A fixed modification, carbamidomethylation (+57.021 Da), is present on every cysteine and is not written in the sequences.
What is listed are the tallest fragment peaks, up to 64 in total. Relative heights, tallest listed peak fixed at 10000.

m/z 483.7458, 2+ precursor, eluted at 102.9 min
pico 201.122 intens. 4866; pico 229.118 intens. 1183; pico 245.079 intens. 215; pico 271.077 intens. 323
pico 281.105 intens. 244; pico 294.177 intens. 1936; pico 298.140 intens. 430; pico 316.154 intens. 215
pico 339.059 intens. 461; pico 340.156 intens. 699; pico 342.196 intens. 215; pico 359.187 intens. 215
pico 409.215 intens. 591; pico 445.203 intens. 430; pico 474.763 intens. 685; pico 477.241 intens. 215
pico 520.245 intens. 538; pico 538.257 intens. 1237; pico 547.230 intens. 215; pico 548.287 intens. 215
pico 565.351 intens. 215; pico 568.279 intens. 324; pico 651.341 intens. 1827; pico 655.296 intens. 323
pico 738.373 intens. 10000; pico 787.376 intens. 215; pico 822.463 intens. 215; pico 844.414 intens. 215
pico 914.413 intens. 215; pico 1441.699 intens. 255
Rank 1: DLSLEDFK
P(correct): 99%
PTMs: none; Elemental formula: C43H67N9O16; Matched intensity: 74%; Cleavages seen: 4 of 7; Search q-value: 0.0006
Annotation: a2 at 201.122 | b2 at 229.118 | internal-ED at 245.079 | b3-H2O at 298.140 | b3 at 316.154 | y3 at 409.215 | y4-H2O at 520.245 | y4 at 538.257 | y5 at 651.341 | b6-H2O at 655.296 | y6 at 738.373

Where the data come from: Sampled organism(s): Xenopus laevis. Sample conditions: material: chromatin immunoprecipitate from sperm nuclei replicated in egg extract; extract: formaldehyde cross-linked chromatin immunoprecipitation, in-gel tryptic digest. Proteins were proteolysed with trypsin. Instrument = TripleTOF 4600.